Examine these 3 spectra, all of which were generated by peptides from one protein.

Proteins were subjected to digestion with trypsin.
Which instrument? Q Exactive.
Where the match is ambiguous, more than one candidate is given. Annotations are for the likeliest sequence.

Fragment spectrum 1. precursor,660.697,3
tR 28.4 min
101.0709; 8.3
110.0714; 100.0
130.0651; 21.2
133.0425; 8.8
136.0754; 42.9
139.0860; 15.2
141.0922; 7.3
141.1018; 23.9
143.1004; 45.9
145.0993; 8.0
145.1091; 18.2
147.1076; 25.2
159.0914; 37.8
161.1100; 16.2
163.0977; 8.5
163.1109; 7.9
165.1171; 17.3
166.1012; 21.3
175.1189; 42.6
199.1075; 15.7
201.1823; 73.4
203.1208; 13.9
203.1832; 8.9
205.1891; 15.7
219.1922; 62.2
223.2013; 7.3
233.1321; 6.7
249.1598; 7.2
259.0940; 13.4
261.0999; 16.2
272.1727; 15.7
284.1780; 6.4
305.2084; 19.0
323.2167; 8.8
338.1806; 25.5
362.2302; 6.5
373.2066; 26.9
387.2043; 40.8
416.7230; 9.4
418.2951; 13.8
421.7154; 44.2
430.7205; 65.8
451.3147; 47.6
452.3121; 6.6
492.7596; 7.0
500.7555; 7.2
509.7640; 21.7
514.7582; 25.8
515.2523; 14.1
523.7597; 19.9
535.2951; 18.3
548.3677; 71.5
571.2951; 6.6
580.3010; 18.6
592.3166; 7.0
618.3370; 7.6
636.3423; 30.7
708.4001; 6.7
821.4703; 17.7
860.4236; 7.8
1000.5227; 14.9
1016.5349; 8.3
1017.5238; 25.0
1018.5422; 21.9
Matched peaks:
ion	m/z
y1 +K[+304.2054]	451.3147
y2 +P	548.3677
y3 +C[+57.0215]	708.4001
y4 +L	821.4703
b2 +[+304.2054]-TE	535.2951
b3 +T	636.3423
b4^2 +H	387.2043
b5 +S	860.4236
b5^2	430.7205
b6^2 +W	523.7597
b7^2 +L	580.3010
b3-H2O	618.3370
b5-H2O^2	421.7154
b6-H2O^2	514.7582
b7-H2O^2	571.2951
immonium H	110.0714
immonium C(cam)	133.0425
immonium W	159.0914
intact tag	305.2084
First choice: [+304.2054]-TETHSWLLC[+57.0215]PK[+304.2054]
Chance of being right: 99%

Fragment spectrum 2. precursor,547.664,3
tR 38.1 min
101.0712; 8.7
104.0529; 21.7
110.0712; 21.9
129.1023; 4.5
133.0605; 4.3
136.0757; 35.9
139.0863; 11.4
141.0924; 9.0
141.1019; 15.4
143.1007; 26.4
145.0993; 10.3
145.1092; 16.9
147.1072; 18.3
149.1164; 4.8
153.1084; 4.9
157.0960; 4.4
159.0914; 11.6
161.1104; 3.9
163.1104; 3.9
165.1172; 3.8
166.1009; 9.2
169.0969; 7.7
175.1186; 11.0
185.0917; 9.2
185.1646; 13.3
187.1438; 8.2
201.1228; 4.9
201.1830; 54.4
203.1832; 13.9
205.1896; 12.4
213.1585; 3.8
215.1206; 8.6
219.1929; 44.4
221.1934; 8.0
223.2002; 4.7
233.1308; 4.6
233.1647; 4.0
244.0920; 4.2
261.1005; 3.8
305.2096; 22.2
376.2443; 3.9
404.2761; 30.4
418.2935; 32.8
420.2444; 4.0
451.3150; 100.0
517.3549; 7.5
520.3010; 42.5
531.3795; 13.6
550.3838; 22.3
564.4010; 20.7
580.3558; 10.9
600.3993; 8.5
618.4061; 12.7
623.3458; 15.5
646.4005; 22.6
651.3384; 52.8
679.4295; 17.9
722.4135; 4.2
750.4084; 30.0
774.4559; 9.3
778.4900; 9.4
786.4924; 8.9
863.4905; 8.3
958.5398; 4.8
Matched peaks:
ion	m/z
y1 +K[+304.2054]	451.3150
y2 +I	564.4010
y3 +D	679.4295
y4 +V	778.4900
b2 +[+304.2054]-TN	520.3010
b3 +M	651.3384
b4 +V	750.4084
b5 +I	863.4905
a3	623.3458
a4	722.4135
immonium M	104.0529
intact tag	305.2096
First choice: [+304.2054]-TNMVIVDIK[+304.2054]
Chance of being right: 99%

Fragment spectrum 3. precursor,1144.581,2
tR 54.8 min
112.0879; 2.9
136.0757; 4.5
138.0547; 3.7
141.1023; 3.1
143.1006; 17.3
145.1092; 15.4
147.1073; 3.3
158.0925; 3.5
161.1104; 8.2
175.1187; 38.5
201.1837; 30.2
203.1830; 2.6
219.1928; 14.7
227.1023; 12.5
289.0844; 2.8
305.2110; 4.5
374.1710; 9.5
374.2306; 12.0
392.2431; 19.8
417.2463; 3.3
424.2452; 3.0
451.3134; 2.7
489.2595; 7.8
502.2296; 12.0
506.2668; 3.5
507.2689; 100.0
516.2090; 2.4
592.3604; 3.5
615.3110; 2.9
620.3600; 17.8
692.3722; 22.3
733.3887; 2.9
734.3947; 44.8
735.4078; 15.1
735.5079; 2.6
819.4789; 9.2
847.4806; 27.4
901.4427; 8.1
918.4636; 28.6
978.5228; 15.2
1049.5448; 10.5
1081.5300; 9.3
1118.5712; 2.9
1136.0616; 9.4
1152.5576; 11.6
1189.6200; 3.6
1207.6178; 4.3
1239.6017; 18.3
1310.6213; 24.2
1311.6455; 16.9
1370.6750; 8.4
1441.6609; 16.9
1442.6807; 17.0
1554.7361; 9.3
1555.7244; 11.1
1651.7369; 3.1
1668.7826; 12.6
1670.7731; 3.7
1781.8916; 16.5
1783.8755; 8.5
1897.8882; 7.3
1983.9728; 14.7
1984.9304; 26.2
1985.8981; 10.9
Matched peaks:
ion	m/z
y1 +R	175.1187
y3 +IE	417.2463
y5 +FQ	692.3722
y7 +PE	918.4636
y8 +Y	1081.5300
y9 +A	1152.5576
y10 +S	1239.6017
y11 +A	1310.6213
y12 +M	1441.6609
y13 +L	1554.7361
y14 +N	1668.7826
y15 +I	1781.8916
b1 +[+304.2054]-S	392.2431
b2 +D	507.2689
b3 +I	620.3600
b4 +N	734.3947
b5 +L	847.4806
b6 +M	978.5228
b7 +A	1049.5448
b9 +SA	1207.6178
b10 +Y	1370.6750
y1-NH3	158.0925
y7-NH3	901.4427
b2-H2O	489.2595
b8-H2O	1118.5712
b9-H2O	1189.6200
a3	592.3604
a5	819.4789
parent-NH3^2	1136.0616
internal PE	227.1023
internal PEF	374.1710
internal PEFQ	502.2296
internal PEFQI	615.3110
immonium R-NH3	112.0879
immonium Y	136.0757
intact tag	305.2110
First choice: [+304.2054]-SDINLMASAYPEFQIER
Chance of being right: 99%

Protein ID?
Alpha-2-macroglobulin (Q6TAS2).

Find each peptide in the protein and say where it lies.
SDINLMASAYPEFQIER (197-213), TETHSWLLCPK (675-685), TNMVIVDIK (1114-1122).

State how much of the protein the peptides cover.
Residue count: 37 covered of 1210 total (3%).